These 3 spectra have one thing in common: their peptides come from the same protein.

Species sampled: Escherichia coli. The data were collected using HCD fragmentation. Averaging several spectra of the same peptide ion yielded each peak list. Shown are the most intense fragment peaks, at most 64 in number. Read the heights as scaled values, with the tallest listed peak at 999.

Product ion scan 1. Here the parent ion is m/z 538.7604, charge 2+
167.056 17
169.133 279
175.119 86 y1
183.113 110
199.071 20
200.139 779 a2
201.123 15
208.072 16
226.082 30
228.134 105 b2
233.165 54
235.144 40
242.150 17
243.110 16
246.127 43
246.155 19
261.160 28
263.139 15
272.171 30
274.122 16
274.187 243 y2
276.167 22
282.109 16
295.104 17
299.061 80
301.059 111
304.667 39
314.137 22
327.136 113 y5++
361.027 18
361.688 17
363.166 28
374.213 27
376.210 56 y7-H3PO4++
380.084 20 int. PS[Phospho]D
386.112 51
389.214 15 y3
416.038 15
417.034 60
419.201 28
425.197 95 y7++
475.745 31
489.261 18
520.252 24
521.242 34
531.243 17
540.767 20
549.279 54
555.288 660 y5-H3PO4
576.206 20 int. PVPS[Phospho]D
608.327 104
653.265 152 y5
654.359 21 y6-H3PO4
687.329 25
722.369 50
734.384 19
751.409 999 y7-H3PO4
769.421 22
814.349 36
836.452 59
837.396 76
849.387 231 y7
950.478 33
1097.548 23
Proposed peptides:
- NIPVPS[Phospho]DVR - secure

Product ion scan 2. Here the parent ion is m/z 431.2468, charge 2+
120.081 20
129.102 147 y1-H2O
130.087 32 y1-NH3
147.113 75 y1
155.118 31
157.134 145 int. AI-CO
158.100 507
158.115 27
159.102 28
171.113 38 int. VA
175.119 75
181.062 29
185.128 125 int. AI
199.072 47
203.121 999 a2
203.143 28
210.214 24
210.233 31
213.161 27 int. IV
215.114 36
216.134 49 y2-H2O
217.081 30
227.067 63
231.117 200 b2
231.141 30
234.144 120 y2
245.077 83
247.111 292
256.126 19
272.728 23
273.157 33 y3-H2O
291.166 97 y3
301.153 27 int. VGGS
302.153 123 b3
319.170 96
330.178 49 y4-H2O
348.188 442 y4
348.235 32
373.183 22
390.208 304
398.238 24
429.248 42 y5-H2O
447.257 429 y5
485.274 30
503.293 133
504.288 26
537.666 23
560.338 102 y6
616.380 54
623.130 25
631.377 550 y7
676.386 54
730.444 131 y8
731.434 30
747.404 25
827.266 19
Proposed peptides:
- MVAIVGGSK - secure

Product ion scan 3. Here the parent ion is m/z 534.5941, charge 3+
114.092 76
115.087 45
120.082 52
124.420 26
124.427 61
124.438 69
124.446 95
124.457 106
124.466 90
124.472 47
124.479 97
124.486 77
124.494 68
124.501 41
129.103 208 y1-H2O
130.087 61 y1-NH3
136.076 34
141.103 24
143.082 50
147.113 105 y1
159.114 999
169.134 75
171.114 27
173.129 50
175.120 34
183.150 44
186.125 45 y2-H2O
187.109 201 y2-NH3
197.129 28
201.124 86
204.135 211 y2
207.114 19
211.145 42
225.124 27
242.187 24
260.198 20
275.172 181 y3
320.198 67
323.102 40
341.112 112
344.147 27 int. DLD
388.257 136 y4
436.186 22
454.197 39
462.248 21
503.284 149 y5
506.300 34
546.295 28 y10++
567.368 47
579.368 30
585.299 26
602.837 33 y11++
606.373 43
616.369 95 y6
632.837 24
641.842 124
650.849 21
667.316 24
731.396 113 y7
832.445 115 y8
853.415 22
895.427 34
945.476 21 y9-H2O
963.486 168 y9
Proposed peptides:
- MS[Phospho]VIKMTDLDLAGK - secure

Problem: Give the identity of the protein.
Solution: Phosphoglycerate kinase (pgk, P0A799).

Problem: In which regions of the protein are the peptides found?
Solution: MSVIKMTDLDLAGK (1-14), MVAIVGGSK (185-193), NIPVPSDVR (250-258).

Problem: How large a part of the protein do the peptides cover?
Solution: 32 of the 387 residues, or 8%.